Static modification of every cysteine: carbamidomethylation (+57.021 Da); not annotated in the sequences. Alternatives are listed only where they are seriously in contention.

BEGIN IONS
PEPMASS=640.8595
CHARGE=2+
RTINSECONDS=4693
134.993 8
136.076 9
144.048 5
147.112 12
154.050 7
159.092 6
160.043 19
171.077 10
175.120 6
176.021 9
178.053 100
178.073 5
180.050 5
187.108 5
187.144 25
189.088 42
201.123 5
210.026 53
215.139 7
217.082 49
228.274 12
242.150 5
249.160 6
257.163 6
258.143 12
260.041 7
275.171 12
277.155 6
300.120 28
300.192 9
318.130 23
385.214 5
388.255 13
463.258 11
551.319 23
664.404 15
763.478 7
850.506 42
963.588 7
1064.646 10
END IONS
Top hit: SETISVIYLQK
Probability correct: 99%
Precursor error: +1.6 ppm | Bonds covered: 9 of 10 | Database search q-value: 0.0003 | Protein: Fatty acid synthase (LOC112463257, A0A6J1QTV7) | Position in protein: 241-251 | Measured neutral mass: 1279.704 Da | Stretches of unproven order: S1-E2
Peaks accounted for:
ion	m/z
immonium Y	136.076
y1	147.112
SV internal	187.108
TI-CO internal	187.144
a2	189.088
IS internal	201.123
TI internal	215.139
b2	217.082
LQ internal	242.150
IY-CO internal	249.160
y2-H2O	257.163
y2-NH3	258.143
y2	275.171
IY internal	277.155
b3-H2O	300.120
ISV internal	300.192
b3	318.130
y3	388.255
SVIY internal	463.258
y4	551.319
y5	664.404
y6	763.478
y7	850.506
y8	963.588

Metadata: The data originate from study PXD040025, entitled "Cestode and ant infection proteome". Sample origin: Temnothorax nylanderi. Digest: trypsin. Fragment spectra were generated by HCD and measured on Q Exactive HF.